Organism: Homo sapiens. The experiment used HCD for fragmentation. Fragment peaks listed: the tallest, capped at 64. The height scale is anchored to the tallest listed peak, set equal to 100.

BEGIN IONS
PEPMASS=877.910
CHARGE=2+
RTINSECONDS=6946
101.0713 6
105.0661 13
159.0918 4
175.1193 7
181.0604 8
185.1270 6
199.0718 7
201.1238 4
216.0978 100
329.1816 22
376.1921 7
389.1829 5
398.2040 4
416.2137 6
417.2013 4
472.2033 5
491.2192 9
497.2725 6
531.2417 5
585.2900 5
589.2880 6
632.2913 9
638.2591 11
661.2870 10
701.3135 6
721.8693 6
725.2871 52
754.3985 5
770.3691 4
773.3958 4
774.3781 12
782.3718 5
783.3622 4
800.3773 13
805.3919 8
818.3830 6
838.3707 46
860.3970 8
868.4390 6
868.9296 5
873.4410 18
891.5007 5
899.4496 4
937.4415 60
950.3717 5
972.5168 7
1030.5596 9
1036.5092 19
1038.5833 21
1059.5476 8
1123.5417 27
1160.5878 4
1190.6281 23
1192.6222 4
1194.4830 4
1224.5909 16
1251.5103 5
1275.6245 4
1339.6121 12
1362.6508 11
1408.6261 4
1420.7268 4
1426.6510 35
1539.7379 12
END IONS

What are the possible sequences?
#1 SQISDTSVVLSM[+15.9949]DNSR | 0.90

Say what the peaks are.
101.0713 → Q immonium
175.1193 → y1
199.0718 → b2-NH3
201.1238 → internal IS
216.0978 → b2
329.1816 → b3
376.1921 → y3
398.2040 → b4-H2O
416.2137 → b4
417.2013 → internal ISDT
491.2192 → y4
531.2417 → b5
632.2913 → b6
638.2591 → y5
661.2870 → y6-CH4SO
701.3135 → b7-H2O
725.2871 → y6
770.3691 → y14++
774.3781 → y7-CH4SO
800.3773 → b8-H2O
818.3830 → b8
838.3707 → y7
873.4410 → y8-CH4SO
899.4496 → b9-H2O
937.4415 → y8
972.5168 → y9-CH4SO
1036.5092 → y9
1059.5476 → y10-CH4SO
1123.5417 → y10
1160.5878 → y11-CH4SO
1224.5909 → y11
1275.6245 → y12-CH4SO
1339.6121 → y12
1362.6508 → y13-CH4SO
1408.6261 → y13-H2O
1426.6510 → y13
1539.7379 → y14